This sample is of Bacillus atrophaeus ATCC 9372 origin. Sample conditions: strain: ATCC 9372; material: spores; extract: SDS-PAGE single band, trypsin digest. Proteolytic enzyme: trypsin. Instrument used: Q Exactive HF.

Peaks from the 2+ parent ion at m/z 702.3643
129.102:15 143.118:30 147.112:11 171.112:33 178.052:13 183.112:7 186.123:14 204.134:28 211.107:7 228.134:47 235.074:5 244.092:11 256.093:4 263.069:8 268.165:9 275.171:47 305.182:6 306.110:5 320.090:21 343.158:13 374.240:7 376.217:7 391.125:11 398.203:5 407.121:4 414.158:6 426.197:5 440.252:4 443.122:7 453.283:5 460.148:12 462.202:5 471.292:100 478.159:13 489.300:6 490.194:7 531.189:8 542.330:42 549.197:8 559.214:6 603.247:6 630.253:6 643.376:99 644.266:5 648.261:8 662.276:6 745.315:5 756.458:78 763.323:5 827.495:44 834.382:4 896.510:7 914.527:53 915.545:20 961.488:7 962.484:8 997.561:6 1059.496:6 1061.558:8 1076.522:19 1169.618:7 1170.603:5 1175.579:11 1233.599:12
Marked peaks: y1-H2O 129.102 | a2 143.118 | y1 147.112 | b2 171.112 | y2-H2O 186.123 | y2 204.134 | b3 228.134 | int(M[+15.9949]S) 235.074 | int(AGD) 244.092 | int(DM[+15.9949]) 263.069 | int(APV) 268.165 | y3 275.171 | int(M[+15.9949]SA) 306.110 | int(GDM[+15.9949]) 320.090 | b4 343.158 | y4 374.240 | int(AGDM[+15.9949]) 391.125 | int(GDM[+15.9949]S) 407.121 | b5-CH4SO 426.197 | a5 462.202 | y5 471.292 | b5 490.194 | y6 542.330 | b6-H2O 559.214 | b7-H2O 630.253 | y7 643.376 | b7 648.261 | y8 756.458 | y9 827.495 | y10-H2O 896.510 | y10 914.527 | y11-CH4SO 997.561 | y11 1061.558 | y13-CH4SO 1169.618 | y13 1233.599
Top candidate: VAGDM[+15.9949]SAITAPVAGK
Confidence in the match: 0.99
Calculated monoisotopic mass: 1402.7126 Da; Precursor error: +1.0 ppm; Backbone bonds with an ion: 13 of 14; Protein match: YhbJ (BATR1942_02100, A0ABN3Z641); Residues: 42-56; Protein's organism: Bacillus atrophaeus; Order not shown by the fragments: V1-A2